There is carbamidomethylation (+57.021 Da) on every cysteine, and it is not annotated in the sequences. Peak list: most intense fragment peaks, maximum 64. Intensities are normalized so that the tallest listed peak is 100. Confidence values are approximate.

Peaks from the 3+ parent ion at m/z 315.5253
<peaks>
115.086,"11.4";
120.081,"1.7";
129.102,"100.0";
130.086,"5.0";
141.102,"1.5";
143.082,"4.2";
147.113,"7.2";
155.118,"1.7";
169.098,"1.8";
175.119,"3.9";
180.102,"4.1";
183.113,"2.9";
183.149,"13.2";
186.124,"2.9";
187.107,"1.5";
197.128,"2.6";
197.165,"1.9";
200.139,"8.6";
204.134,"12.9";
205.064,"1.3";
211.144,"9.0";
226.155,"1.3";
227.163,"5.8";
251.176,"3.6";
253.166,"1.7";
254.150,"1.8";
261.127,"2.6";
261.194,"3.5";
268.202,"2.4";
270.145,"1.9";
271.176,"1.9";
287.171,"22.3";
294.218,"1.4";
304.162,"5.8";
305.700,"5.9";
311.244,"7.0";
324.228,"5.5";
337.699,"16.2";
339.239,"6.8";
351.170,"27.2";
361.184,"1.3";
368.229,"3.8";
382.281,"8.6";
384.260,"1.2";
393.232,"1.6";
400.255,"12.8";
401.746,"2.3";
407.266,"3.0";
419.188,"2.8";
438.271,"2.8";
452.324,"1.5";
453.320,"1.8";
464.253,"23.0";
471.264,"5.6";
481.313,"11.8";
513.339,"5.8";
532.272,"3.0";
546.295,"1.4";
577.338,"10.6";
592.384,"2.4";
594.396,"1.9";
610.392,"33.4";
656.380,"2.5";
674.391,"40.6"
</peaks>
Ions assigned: 147.113 y1 +K, 204.134 y2 +G, 351.170 y3 +M(ox), 464.253 y4 +L, 577.338 y5 +L, 674.391 y6 +P, 337.699 y6^2, 401.746 y7^2 +K, 143.082 b2 +AA, 271.176 b3 +K, 368.229 b4 +P, 481.313 b5 +L, 594.396 b6 +L, 129.102 y1-H2O, 130.086 y1-NH3, 186.124 y2-H2O, 187.107 y2-NH3, 287.171 y3-CH4SO, 400.255 y4-CH4SO, 513.339 y5-CH4SO, 610.392 y6-CH4SO, 305.700 y6-CH4SO^2, 393.232 y7-NH3^2, 253.166 b3-H2O, 254.150 b3-NH3, 115.086 a2, 453.320 a5, 324.228 internal PLL, 339.239 internal KPL, 452.324 internal KPLL, 471.264 internal PLLM(ox)
Best candidate: AAKPLLM(ox)GK [0.99]
PTMs: oxidation on M7; Molecular formula: C42H77N11O11S; Theoretical neutral mass: 943.5525 Da; Explained intensity: 77%; Taxon: Homo sapiens; Observed mass: 943.554 Da; Residues whose order the peaks leave open: none

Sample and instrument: Sampled organism(s): Homo sapiens. The sample: clinical group: histologically normal; time: adult; material: retina; extract: basic reversed-phase peptide fractionation; method: basic reversed-phase fractionation, LTQ Orbitrap Elite; fraction: 10. The digest was prepared with trypsin. MS2 fragmentation method: HCD.